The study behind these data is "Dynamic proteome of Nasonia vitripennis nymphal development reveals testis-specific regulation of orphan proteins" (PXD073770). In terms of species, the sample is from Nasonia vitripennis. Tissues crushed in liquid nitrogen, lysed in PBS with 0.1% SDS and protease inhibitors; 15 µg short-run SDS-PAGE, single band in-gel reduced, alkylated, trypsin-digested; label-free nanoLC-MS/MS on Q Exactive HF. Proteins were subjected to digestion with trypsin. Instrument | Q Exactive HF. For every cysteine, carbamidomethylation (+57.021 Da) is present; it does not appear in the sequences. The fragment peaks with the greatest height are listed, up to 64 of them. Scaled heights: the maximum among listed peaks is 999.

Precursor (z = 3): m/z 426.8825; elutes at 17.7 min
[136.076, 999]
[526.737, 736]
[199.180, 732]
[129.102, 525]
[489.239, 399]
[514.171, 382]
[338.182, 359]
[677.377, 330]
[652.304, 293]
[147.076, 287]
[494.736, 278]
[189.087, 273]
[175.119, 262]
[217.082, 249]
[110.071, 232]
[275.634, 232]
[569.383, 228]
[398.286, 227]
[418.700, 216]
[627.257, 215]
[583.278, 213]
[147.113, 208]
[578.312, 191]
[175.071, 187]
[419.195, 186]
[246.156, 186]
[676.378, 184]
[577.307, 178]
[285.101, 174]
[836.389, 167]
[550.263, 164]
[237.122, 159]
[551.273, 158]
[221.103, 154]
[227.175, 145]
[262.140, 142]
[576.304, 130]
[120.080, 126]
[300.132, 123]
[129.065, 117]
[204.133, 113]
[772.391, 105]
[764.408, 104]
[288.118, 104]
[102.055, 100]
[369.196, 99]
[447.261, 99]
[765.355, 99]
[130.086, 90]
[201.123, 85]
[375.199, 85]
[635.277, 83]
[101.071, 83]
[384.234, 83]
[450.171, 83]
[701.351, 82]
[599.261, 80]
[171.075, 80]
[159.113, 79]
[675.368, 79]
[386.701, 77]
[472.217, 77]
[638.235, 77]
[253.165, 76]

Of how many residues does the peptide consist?
It has 11 residues.

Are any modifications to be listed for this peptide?
Yes, the following: oxidation on M7.

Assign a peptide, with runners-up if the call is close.
LLSEAEM[+15.9949]REGK
Assignment confidence: secure, 99%
Other contenders: n/a

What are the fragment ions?
147.113 (y(1)+) | 204.133 (y(2)+) | 765.355 (y(6)+) | 836.389 (y(7)+) | 418.700 (y(7)++) | 526.737 (y(9)++) | 583.278 (y(10)++) | 227.175 (b(2)+) | 129.102 (y(1)-H2O+) | 130.086 (y(1)-NH3+) | 772.391 (y(7)-CH4SO+) | 386.701 (y(7)-CH4SO++) | 494.736 (y(9)-CH4SO++) | 199.180 (a(2)+) | 288.118 (int(SEA)) | 102.055 (E immonium)
Further peaks fit a co-eluting peptide: M[+15.9949]HNDIYNEAR (3+, m/z 426.86): 175.119 (y(1)+) | 246.156 (y(2)+) | 285.101 (b(2)+) | 375.199 (y(3)+) | 489.239 (y(4)+) | 514.171 (b(4)+) | 627.257 (b(5)+) | 652.304 (y(5)+)